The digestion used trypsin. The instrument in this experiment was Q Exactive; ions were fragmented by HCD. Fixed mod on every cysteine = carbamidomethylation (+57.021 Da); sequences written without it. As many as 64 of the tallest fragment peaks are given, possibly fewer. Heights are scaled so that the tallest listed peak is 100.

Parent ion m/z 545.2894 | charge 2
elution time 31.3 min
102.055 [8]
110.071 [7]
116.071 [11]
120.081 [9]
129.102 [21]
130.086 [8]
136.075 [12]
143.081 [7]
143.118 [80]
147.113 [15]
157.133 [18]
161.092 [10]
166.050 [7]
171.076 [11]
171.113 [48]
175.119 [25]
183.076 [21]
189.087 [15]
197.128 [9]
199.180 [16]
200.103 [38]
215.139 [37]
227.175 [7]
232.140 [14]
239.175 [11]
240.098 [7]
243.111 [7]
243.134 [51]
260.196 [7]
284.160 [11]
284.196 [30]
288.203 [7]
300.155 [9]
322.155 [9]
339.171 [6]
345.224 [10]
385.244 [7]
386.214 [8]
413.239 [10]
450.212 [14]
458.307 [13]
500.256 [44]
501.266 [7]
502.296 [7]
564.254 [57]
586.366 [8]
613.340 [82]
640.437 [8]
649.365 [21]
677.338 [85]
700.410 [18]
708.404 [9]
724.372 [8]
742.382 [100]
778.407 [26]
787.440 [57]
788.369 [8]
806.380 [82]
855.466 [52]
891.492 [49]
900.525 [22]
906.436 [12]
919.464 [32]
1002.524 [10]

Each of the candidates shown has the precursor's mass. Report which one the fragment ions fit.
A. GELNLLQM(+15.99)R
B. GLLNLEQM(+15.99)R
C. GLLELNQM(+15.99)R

Option C: GLLELNQM(+15.99)R.

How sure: very strong, 99%
Peak annotations:
102.055 → E immonium
143.118 → a2
171.113 → b2
175.119 → y1
284.196 → b3
322.155 → y2
339.171 → y5(2+)
385.244 → a4
386.214 → y3-CH4SO
413.239 → b4
450.212 → y3
500.256 → y4-CH4SO
564.254 → y4
613.340 → y5-CH4SO
677.338 → y5
742.382 → y6-CH4SO
788.369 → y6-H2O
806.380 → y6
855.466 → y7-CH4SO
919.464 → y7
Further peaks fit a co-eluting peptide: AQLEFNQIK, charge 2, m/z 545.80; its peaks: y1 147.113, b2 200.103, y2 260.196, y4 502.296, y5 649.365, y6 778.407, y7 891.492